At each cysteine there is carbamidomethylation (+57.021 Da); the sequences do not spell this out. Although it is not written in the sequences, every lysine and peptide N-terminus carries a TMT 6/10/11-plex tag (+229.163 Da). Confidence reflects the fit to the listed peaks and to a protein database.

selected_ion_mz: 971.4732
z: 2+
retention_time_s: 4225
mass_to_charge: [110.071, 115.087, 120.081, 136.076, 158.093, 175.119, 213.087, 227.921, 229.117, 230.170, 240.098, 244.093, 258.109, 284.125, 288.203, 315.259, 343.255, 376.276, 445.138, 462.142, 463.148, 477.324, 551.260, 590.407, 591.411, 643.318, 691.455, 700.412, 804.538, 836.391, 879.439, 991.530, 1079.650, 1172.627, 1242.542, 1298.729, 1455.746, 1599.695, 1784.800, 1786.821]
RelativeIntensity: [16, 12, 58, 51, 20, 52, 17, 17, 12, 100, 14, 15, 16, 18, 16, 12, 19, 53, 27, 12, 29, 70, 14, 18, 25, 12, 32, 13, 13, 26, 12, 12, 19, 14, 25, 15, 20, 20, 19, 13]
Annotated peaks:
175.119  y1 +R
836.391  y6
1242.542  y10
1599.695  y13 +LED
343.255  b1 +I
700.412  b4 +LED
991.530  b7 +SGF
158.093  y1-NH3
315.259  a1
120.081  immonium F
230.170  intact tag
Best candidate: ILEDSGFDEQQEFR
Posterior probability: 90%
Elemental formula: C82[13C]4H129N20[15N]O30 | Precursor error: -0.0 ppm | Cleavages seen: 5 of 13 | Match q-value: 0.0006 | Organism: Homo sapiens

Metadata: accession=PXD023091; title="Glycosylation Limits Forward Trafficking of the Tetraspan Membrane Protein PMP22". The material is from Homo sapiens. Sample conditions: strain: HEK293; material: cell lysate; treatment: anti-myc co-immunoprecipitation (PMP22 bait); extract: anti-myc immunoprecipitate; method: TMT 6-plex, MudPIT LC-MS/MS. The digest was prepared with trypsin. Fragmentation used: HCD.